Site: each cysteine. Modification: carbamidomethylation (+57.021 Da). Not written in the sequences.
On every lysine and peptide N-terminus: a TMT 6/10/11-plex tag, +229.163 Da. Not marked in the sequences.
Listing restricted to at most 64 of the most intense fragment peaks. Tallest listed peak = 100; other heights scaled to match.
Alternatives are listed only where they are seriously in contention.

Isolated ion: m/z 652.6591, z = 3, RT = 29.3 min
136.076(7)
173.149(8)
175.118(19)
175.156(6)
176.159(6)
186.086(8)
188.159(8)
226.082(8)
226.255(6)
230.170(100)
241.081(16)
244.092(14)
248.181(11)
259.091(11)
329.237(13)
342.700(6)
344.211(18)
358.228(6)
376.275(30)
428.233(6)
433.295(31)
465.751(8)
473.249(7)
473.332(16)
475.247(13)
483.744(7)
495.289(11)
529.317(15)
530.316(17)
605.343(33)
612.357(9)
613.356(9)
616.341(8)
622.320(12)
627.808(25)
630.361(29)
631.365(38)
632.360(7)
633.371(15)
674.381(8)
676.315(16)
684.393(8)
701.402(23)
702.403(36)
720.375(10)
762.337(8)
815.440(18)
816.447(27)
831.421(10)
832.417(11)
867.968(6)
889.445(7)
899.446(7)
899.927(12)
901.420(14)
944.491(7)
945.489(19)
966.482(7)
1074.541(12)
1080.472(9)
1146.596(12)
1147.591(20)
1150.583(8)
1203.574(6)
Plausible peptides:
  NMFTNQDRN(deam)GDGK: near certain, 98%
Elemental formula: C75[13C]8H132N22[15N]2O28S
Error: -0.9 ppm
Intensity explained: 31%
Bonds covered: 7 of 12
Identified fragments:
y1 376.275
y2 433.295
y4 605.343
y5 720.375
b1 344.211
b2 475.247
b3 622.320
b9++ 676.315
b11++ 762.337
y3-H2O 530.316
whole tag 230.170

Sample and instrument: The sample is from Homo sapiens. Experimental condition: strain: SaOS-2; material: osteosarcoma cells; tmt mix: MST4 overexpression and empty vector control, three replicates each. The protein sample was treated with trypsin for digestion. Data were collected with HCD fragmentation on Orbitrap Fusion.